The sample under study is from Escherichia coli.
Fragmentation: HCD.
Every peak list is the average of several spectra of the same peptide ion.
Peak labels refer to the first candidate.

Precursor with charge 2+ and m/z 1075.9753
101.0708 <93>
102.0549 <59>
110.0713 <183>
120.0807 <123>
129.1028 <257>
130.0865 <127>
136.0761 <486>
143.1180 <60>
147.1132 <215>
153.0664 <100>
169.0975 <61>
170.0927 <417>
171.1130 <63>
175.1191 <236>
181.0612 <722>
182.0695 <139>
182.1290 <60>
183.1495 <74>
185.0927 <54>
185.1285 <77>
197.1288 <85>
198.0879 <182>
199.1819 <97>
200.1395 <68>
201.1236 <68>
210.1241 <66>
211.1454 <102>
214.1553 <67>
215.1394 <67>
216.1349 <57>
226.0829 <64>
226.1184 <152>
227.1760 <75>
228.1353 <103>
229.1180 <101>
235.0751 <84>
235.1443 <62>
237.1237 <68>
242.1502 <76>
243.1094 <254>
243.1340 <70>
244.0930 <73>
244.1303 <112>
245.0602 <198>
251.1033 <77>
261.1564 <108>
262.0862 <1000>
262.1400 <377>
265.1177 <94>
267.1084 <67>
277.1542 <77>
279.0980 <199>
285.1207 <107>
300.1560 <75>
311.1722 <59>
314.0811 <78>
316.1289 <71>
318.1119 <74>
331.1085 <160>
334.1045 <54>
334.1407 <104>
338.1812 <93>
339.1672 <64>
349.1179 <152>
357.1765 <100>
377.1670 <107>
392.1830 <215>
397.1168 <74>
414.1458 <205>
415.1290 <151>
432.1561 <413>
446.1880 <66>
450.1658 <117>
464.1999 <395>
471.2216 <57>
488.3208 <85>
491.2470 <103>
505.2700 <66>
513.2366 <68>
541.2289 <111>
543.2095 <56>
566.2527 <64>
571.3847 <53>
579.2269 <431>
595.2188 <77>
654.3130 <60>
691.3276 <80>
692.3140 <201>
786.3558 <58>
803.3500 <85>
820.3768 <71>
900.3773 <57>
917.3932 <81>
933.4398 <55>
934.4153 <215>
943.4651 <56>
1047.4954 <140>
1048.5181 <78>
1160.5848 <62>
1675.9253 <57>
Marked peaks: 147.1132: y1+ +K, 262.1400: y2+ +N[Deamidated], 377.1670: y3+ +D, 464.1999: y4+ +S, 579.2269: y5+ +D, 692.3140: y6+ +I, 820.3768: y7+ +Q, 262.0862: b2+ +NM[Oxidation], 349.1179: b3+ +S, 450.1658: b4+ +T, 129.1028: y1-H2O+, 130.0865: y1-NH3+, 244.1303: y2-H2O+, 446.1880: y4-H2O+, 803.3500: y7-NH3+, 917.3932: y8-H2O+, 198.0879: b2-CH4SO+, 245.0602: b2-NH3+, 285.1207: b3-CH4SO+, 331.1085: b3-H2O+, 432.1561: b4-H2O+, 595.2188: b5-H2O+, 357.1765: IN[Deamidated]Q internal, 392.1830: DYI internal, 491.2470: VDYI internal, 505.2700: DYII internal, 541.2289: YVDY internal, 101.0708: imm(Q), 136.0761: imm(Y)
Peptide candidates:
1) NM[Oxidation]STYVDYIIN[Deamidated]QIDSDN[Deamidated]K | 0.99
Calculated monoisotopic mass: 2149.9361 Da; Backbone bonds with an ion: 10 of 17; From protein: Outer membrane porin F (ompF, P02931)